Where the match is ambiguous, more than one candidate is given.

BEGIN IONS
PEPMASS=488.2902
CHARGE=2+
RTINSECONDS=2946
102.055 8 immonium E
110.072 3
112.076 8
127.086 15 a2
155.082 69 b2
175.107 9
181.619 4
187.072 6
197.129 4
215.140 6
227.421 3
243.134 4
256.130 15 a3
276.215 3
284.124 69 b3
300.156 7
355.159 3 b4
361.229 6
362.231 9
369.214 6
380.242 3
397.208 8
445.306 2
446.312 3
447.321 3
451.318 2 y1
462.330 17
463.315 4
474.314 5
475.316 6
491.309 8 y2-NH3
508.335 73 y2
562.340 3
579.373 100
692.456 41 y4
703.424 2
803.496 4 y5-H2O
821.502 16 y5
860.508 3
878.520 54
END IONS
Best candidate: GPEALGK[iTRAQ8plex], 0.90
PTMs: an iTRAQ 8-plex tag on K7; Chemical formula: C36[13C]7H74N11[15N]O13; Monoisotopic mass: 974.5703 Da; Error: -4.6 ppm; Protein match: Phosphatidylinositol 4-phosphate 3-kinase C2 domain-containing subunit alpha (PIK3C2A, A0A452ENZ1); Protein's organism: Capra hircus; Stretches of unproven order: G1-P2

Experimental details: Organism of origin: Capra hircus. The sample: strain: Anhui white goat; material: ovary; itraq mix: prepubertal and pubertal ovaries. Peptides were generated by digestion with trypsin. Acquisition instrument: Q Exactive HF.